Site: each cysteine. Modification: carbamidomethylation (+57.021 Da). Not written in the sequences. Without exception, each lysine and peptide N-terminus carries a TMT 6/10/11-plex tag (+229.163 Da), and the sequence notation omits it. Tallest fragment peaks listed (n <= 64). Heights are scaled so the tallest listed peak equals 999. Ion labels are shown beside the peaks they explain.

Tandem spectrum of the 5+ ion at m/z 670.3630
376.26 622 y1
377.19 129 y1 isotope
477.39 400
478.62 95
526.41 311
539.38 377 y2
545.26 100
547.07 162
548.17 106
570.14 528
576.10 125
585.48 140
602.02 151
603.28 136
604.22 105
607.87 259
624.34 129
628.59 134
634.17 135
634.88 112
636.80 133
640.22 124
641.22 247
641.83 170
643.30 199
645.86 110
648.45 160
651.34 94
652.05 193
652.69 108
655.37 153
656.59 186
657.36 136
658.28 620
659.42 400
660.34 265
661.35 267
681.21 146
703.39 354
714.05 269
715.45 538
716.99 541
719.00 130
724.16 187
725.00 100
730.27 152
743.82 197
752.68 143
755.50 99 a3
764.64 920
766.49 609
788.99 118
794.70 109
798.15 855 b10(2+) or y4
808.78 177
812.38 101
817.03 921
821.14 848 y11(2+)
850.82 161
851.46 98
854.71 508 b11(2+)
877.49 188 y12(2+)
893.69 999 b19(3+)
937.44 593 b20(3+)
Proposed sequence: KPVEGYDISFLITNFHTEQMYK [95%]
Molecular formula: C147[13C]12H242N31[15N]3O42S
Theoretical neutral mass: 3346.7880 Da
Precursor error: -2.8 ppm
Protein: Actin-related protein 2/3 complex subunit 4 (ARPC4, P59998)
Residues: 107-128
Protein's organism: Homo sapiens

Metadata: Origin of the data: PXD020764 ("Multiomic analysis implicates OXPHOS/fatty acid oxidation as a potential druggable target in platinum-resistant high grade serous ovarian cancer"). Sample: Homo sapiens. Sample details: material: cells; health: high grade serous ovarian cancer; extract: acetyl-lysine peptide enrichment (acetylome); multiplexed conditions: cell line pairs (platinum-sensitive and resistant), carboplatin 8 h, 24 h or vehicle, plus bridge channel. enzyme=trypsin. Data were collected with CID fragmentation on Orbitrap Fusion. The fragment scans are low resolution (about ±0.5 m/z).